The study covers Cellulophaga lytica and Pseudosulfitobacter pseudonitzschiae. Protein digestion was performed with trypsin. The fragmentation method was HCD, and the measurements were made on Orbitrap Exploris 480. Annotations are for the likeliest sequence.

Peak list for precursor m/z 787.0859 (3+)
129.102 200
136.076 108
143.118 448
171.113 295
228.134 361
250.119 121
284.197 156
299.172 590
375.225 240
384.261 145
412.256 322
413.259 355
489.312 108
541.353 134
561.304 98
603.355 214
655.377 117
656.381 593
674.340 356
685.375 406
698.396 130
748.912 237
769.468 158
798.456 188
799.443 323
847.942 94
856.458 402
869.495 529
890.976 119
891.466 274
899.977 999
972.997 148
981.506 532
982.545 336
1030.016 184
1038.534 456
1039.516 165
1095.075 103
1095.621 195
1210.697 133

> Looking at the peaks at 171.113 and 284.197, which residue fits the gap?
Gap of 113.084 observed, consistent with residue mass 113.084 for leucine or isoleucine (L/I).

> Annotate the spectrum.
y1-H2O	129.102
imm(Y)	136.076
a2	143.118
b2	171.113
int(LN)	228.134
b3	284.197
b5	561.304
y6	685.375
y13 2+	698.396
y14 2+	748.912
y7	798.456
y15 2+	799.443
y16-NH3 2+	847.942
y16 2+	856.458
y8	869.495
y17-H2O 2+	890.976
y17-NH3 2+	891.466
y17 2+	899.977
y18-NH3 2+	972.997
y18 2+	981.506
y19-NH3 2+	1030.016
y19 2+	1038.534
y20 2+	1095.075
y11	1210.697

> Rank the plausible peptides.
GILNYSNTTNADLIAISTHGRK (very high)

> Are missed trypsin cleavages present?
1 in total, after R21.